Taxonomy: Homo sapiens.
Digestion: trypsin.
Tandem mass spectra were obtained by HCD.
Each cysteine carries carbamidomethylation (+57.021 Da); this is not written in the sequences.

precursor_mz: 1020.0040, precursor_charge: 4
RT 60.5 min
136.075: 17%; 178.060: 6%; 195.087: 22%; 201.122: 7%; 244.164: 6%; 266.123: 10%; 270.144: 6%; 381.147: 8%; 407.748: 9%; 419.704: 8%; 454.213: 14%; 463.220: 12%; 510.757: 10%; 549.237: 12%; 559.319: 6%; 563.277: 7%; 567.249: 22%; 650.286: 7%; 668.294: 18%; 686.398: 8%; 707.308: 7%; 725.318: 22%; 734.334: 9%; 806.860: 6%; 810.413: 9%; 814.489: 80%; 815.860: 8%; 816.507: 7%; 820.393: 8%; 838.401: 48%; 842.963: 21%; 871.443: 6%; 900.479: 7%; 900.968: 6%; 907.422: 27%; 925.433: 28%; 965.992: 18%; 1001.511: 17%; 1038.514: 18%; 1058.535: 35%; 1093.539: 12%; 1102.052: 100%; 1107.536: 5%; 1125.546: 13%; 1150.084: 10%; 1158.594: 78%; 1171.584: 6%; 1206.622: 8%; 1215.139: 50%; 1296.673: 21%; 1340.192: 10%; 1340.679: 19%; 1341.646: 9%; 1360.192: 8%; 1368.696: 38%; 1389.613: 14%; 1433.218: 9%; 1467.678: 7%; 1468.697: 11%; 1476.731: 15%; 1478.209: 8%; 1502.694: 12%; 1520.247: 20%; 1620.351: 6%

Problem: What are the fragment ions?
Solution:
m/z 244.16: y2 +PK
m/z 559.32: y5 +PFA
m/z 814.49: y7 +VR
m/z 407.75: y7²⁺
m/z 842.96: y14²⁺
m/z 900.48: y15²⁺ +D
m/z 965.99: y16²⁺ +M
m/z 1001.51: y17²⁺ +A
m/z 1058.54: y18²⁺ +N
m/z 1102.05: y19²⁺ +S
m/z 1158.59: y20²⁺ +L
m/z 1215.14: y21²⁺ +L
m/z 1296.67: y22²⁺ +Y
m/z 1340.19: y23²⁺ +S
m/z 1368.70: y24²⁺ +G
m/z 1433.22: y25²⁺ +E
m/z 1476.73: y26²⁺ +S
m/z 1520.25: y27²⁺ +S
m/z 195.09: b2 +GH
m/z 266.12: b3 +A
m/z 381.15: b4 +D
m/z 567.25: b6 +SV
m/z 668.29: b7 +T
m/z 725.32: b8 +G
m/z 838.40: b9 +L
m/z 419.70: b9²⁺
m/z 925.43: b10 +S
m/z 463.22: b10²⁺
m/z 1038.51: b11 +L
m/z 1125.55: b12 +S
m/z 563.28: b12²⁺
m/z 1093.54: y19-NH3²⁺
m/z 1150.08: y20-NH3²⁺
m/z 1206.62: y21-NH3²⁺
m/z 1360.19: y24-NH3²⁺
m/z 549.24: b6-H2O
m/z 650.29: b7-H2O
m/z 707.31: b8-H2O
m/z 820.39: b9-H2O
m/z 907.42: b10-H2O
m/z 454.21: b10-H2O²⁺
m/z 510.76: b11-H2O²⁺
m/z 1107.54: b12-H2O
m/z 734.33: b16-H2O²⁺
m/z 815.86: b17-H2O²⁺
m/z 201.12: int. VT
m/z 136.08: immonium Y

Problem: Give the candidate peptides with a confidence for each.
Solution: GHADSVTGLSLSSEGSYLLSNAMDNTVRVWDVRPFAPK
Match probability: 0.99

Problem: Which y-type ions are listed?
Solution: y2, y5, y7, y14, y15, y16, y17, y18, y19, y20, y21, y22, y23, y24, y25, y26 and y27.

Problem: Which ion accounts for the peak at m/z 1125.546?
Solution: m/z 1125.546 represents b12, namely the first 12 residues (GHADSVTGLSLS), charge 1+.